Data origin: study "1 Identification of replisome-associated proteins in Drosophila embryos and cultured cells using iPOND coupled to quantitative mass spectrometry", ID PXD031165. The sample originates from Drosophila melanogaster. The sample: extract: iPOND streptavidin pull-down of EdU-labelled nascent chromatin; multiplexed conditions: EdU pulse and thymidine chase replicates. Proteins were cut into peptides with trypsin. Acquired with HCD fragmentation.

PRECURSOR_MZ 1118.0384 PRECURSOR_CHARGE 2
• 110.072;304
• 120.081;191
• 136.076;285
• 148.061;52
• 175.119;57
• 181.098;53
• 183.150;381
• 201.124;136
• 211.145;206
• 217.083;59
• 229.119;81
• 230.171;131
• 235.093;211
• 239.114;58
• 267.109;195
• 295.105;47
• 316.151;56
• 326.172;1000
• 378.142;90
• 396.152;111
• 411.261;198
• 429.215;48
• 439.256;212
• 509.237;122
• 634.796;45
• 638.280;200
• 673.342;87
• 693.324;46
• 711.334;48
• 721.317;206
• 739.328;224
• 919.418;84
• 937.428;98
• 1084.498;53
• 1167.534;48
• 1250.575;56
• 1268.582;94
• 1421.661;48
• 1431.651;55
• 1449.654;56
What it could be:
#1 HEELETPTFTTYIPIDISE - almost certain, 99%
Mass error: -0.4 ppm
Share of listed intensity explained: 89%
Bonds covered: 11 of 18
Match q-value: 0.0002
Protein: Chloride intracellular channel Clic (Clic, Q9VY78)
Species: Drosophila melanogaster
Peak annotations:
• 110.072;304 (imm(H))
• 120.081;191 (imm(F))
• 136.076;285 (imm(Y))
• 148.061;52 (y_1)
• 175.119;57 (unknown)
• 181.098;53 (unknown)
• 183.150;381 (int. IP-CO)
• 201.124;136 (int. IS)
• 211.145;206 (int. IP)
• 217.083;59 (y_2-H2O)
• 229.119;81 (int. ID)
• 230.171;131 (unknown)
• 235.093;211 (y_2)
• 239.114;58 (a_2)
• 267.109;195 (b_2)
• 295.105;47 (unknown)
• 316.151;56 (int. DIS)
• 326.172;1000 (int. PID)
• 378.142;90 (b_3-H2O)
• 396.152;111 (b_3)
• 411.261;198 (unknown)
• 429.215;48 (unknown)
• 439.256;212 (int. IPID)
• 509.237;122 (b_4)
• 634.796;45 (b_11-H2O^2+)
• 638.280;200 (b_5)
• 673.342;87 (y_6)
• 693.324;46 (unknown)
• 711.334;48 (a_6)
• 721.317;206 (b_6-H2O)
• 739.328;224 (b_6)
• 919.418;84 (b_8-H2O)
• 937.428;98 (b_8)
• 1084.498;53 (b_9)
• 1167.534;48 (b_10-H2O)
• 1250.575;56 (unknown)
• 1268.582;94 (b_11-H2O)
• 1421.661;48 (a_12)
• 1431.651;55 (b_12-H2O)
• 1449.654;56 (b_12)